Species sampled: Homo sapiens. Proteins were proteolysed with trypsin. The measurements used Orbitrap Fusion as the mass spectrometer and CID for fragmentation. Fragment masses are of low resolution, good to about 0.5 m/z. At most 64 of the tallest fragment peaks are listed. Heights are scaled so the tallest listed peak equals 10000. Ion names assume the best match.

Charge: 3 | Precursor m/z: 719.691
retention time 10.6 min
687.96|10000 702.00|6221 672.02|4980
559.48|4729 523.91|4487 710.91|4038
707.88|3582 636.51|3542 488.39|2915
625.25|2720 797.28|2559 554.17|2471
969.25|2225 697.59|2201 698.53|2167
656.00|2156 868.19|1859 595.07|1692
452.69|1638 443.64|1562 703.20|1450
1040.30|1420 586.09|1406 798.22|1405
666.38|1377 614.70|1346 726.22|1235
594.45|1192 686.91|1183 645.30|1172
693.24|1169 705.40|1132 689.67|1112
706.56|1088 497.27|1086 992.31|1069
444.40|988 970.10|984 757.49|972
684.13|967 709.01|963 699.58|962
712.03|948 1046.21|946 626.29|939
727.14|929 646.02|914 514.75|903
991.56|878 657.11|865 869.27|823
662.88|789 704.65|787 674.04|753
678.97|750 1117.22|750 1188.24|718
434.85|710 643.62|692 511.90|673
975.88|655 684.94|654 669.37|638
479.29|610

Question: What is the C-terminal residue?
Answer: That is arginine (R).

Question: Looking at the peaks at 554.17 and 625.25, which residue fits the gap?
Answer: Here the gap is 71.08, a match for alanine (A) with its residue mass of 71.04.

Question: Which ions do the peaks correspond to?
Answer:
- 497.27: y4
- 554.17: y5
- 625.25: y6
- 726.22: y7
- 797.28: y8
- 868.19: y9
- 434.85: y9^2
- 969.25: y10
- 1040.30: y11
- 656.00: y15^2
- 646.02: b6
- 1046.21: b12
- 523.91: b12^2
- 1117.22: b13
- 559.48: b13^2
- 1188.24: b14
- 645.30: b15^2
- 992.31: b23^2
- 514.75: b12-H2O^2
- 636.51: b15-H2O^2
- 672.02: b16-H2O^2
- 626.29: y6 M+1
- 798.22: y8 M+1
- 869.27: y9 M+1
- 970.10: y10 M+1

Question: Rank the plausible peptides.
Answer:
- [+229.1629]-GSSAGGGGSGAAAATAATAGGQHR: confident

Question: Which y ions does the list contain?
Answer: y4, y5, y6, y7, y8, y9, y10, y11 and y15.